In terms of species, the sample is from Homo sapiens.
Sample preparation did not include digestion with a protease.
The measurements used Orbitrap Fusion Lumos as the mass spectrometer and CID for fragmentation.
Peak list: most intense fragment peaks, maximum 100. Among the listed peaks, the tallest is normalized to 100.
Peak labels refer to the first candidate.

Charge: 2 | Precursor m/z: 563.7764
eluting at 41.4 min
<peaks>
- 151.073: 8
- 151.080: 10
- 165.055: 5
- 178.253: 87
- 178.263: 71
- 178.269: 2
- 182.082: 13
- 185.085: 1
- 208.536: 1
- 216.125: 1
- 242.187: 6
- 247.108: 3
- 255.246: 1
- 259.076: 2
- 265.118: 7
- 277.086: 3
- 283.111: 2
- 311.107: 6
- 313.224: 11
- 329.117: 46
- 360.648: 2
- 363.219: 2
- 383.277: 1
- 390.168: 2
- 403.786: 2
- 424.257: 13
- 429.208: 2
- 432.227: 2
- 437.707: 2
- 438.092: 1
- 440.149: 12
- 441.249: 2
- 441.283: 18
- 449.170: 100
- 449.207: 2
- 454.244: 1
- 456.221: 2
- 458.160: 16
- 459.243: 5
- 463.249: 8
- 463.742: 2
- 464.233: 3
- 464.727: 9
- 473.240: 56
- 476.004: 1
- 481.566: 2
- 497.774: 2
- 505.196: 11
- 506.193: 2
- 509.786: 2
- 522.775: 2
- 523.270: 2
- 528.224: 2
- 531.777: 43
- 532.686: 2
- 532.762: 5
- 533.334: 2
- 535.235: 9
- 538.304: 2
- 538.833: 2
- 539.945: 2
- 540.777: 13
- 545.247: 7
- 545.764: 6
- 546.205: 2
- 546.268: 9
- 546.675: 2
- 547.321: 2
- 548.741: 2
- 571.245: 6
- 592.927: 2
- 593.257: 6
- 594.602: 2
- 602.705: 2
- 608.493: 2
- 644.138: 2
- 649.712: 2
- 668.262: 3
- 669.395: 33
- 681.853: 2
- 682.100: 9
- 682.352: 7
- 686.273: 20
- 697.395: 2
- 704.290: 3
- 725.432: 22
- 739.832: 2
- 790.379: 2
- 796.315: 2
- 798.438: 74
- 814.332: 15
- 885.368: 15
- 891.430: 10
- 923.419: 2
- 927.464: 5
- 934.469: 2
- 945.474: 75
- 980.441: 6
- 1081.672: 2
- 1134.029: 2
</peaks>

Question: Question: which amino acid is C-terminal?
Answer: Tyrosine, written Y.

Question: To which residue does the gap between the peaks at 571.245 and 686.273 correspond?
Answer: The spacing comes out at 115.028. That corresponds to aspartate (D), residue mass 115.027.

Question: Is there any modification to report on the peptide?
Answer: Yes, report oxidation on M8.

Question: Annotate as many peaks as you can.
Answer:
m/z 182.082: y1
m/z 329.117: y2
m/z 458.160: y3
m/z 571.245: y4
m/z 686.273: y5
m/z 814.332: y6
m/z 885.368: y7
m/z 242.187: b2
m/z 313.224: b3
m/z 441.283: b4
m/z 669.395: b6
m/z 798.438: b7
m/z 945.474: b8
m/z 473.240: b8^2+
m/z 265.118: y2-CH4SO
m/z 311.107: y2-H2O
m/z 440.149: y3-H2O
m/z 668.262: y5-H2O
m/z 796.315: y6-H2O
m/z 980.441: y8-H2O
m/z 424.257: b4-NH3
m/z 538.304: b5-H2O
m/z 927.464: b8-H2O
m/z 464.233: b8-H2O^2+
m/z 464.727: b8-NH3^2+
m/z 531.777: precursor-CH4SO^2+
m/z 259.076: int(EM(+15.99)-H2O)
m/z 277.086: int(EM(+15.99))
m/z 390.168: int(LEM(+15.99))
m/z 505.196: int(DLEM(+15.99))

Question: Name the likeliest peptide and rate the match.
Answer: KIAQDLEM(+15.99)Y, probability 0.99

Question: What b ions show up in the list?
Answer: b2, b3, b4, b6, b7 and b8.